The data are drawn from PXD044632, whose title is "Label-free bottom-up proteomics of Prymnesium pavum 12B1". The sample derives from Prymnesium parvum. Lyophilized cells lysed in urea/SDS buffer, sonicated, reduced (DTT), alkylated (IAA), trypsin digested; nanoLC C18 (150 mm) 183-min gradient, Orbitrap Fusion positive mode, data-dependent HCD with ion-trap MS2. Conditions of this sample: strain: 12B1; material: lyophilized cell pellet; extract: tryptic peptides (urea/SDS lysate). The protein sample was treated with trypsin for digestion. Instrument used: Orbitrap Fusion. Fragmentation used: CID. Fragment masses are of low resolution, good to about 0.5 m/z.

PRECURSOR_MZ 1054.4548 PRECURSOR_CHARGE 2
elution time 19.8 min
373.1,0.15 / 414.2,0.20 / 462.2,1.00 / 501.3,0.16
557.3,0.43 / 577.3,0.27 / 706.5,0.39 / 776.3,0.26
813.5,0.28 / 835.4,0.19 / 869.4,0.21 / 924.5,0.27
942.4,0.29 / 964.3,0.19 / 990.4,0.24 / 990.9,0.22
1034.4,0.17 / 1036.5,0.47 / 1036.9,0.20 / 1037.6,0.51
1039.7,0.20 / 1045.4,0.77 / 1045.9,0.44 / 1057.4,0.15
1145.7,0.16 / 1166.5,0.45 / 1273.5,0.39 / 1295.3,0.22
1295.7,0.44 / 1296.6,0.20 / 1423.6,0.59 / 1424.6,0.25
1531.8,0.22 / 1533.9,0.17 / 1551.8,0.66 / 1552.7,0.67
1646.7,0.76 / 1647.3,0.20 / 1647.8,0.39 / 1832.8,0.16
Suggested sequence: ALADADKKEDSEEEDGEEK 99%
Calculated monoisotopic mass: 2106.9077 Da | Share of listed intensity explained: 74% | Protein: Histidine kinase/HSP90-like ATPase domain-containing protein (AB1Y20_016656, A0AB34ICA3) | Position in protein: 450-468 | Taxon: Prymnesium parvum | Precursor neutral mass: 2106.895 Da | Order taken from the database: A1-D4, A5-D6, G16-E17, E18-K19
Peak identities: 462.2 is y4, 577.3 is y5, 706.5 is y6, 835.4 is y7, 964.3 is y8, 1166.5 is y10, 1295.7 is y11, 1423.6 is y12, 1551.8 is y13, 776.3 is y13++, 869.4 is y15++, 557.3 is b6, 813.5 is b8, 942.4 is b9, 1057.4 is b10, 1273.5 is b12, 1531.8 is b14, 1646.7 is b15, 1832.8 is b17, 1034.4 is y9-NH3, 924.5 is b9-H2O, 1039.7 is b10-H2O, 414.2 is a5, 1045.4 is prec-H2O++, 1296.6 is y11 M+1, 1424.6 is y12 M+1, 1552.7 is y13 M+1